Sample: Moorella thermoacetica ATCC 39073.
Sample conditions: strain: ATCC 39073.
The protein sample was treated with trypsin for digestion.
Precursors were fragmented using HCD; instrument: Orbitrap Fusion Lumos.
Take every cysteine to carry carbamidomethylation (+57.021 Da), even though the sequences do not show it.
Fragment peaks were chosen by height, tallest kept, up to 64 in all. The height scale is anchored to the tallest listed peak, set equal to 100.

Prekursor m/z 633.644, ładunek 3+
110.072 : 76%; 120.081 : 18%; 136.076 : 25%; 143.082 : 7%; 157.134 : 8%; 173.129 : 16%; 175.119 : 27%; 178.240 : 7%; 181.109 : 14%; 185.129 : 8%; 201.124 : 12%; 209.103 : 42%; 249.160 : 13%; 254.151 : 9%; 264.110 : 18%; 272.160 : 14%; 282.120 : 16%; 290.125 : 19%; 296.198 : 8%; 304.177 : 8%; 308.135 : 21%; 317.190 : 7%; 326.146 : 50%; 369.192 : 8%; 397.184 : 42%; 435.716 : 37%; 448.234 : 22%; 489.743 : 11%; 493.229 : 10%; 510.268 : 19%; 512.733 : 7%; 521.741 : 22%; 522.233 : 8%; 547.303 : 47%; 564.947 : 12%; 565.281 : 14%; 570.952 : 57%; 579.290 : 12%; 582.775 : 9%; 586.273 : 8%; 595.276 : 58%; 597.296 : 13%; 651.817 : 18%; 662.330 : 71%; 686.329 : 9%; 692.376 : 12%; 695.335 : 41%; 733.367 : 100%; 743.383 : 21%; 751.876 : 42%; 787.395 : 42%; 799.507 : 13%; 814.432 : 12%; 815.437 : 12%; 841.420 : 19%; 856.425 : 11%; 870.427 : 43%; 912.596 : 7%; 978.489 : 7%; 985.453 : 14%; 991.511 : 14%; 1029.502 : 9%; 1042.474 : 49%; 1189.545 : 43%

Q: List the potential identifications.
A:
  STHALSIFGDHADVMAAR - confident

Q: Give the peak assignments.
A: 110.072 is immonium H | 120.081 is immonium F | 143.082 is internal-AA | 157.134 is internal-AL-CO | 173.129 is internal-LS-CO | 175.119 is y1 | 181.109 is internal-HA-CO | 185.129 is internal-AL | 201.124 is internal-LS | 209.103 is internal-HA | 254.151 is internal-ALS-H2O | 272.160 is internal-ALS | 308.135 is b3-H2O | 317.190 is y3 | 326.146 is b3 | 397.184 is b4 | 435.716 is y8++ | 448.234 is y4 | 493.229 is y9++ | 510.268 is b5 | 512.733 is y10-H2O++ | 521.741 is y10++ | 547.303 is y5 | 570.952 is y16+++ | 579.290 is b6-H2O | 586.273 is y11-H2O++ | 595.276 is y11++ | 597.296 is b6 | 651.817 is y12++ | 662.330 is y6 | 686.329 is y13-H2O++ | 692.376 is b7-H2O | 695.335 is y13++ | 733.367 is y7 | 751.876 is y14++ | 787.395 is y15++ | 870.427 is y8 | 985.453 is y9 | 1029.502 is b10 | 1042.474 is y10 | 1189.545 is y11